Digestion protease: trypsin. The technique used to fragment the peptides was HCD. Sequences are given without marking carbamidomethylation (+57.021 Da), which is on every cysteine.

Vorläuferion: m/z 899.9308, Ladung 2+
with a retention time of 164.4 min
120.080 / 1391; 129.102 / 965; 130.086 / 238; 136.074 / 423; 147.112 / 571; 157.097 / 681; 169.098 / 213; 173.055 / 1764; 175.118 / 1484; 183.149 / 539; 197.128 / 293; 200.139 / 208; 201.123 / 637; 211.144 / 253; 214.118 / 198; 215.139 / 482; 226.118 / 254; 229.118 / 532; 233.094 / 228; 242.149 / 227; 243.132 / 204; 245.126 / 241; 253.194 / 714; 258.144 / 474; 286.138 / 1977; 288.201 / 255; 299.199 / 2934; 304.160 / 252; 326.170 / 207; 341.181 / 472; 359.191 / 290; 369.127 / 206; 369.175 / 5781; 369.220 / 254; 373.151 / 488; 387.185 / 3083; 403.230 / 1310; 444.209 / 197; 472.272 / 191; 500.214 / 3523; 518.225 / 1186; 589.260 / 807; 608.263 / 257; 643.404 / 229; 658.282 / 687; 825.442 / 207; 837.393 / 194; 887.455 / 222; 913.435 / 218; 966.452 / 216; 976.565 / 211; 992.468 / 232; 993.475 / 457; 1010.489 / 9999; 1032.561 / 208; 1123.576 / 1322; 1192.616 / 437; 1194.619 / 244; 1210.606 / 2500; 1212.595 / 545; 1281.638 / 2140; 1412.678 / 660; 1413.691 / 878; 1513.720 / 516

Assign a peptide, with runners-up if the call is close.
[+43.0058]-ELTMASLPFTFDVER (0.99)

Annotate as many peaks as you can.
immonium F 120.080, b1 173.055, y1 175.118, int. LP-CO 183.149, int. LT-H2O 197.128, int. SL 201.123, int. LP 211.144, int. LT 215.139, int. VE 229.118, int. TM 233.094, int. PF 245.126, a2 258.144, b2 286.138, y2 304.160, a3 359.191, b3-H2O 369.175, b3 387.185, y3 403.230, b4-H2O 500.214, b4 518.225, b5 589.260, b6-H2O 658.282, y7 913.435, y8 1010.489, y9 1123.576, y10 1210.606, y11 1281.638, y12 1412.678, y12 isotope 1413.691, y13 1513.720

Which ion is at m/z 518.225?
The ion observed at m/z 518.225 is b4. It represents the first 4 residues (ELTM), charge 1+.

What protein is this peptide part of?
5'-3' exoribonuclease 2 (XRN2, Q9H0D6), residues 316 to 330.

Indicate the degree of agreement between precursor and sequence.
From the calculated m/z, 899.9376, an error of -7.6 ppm follows.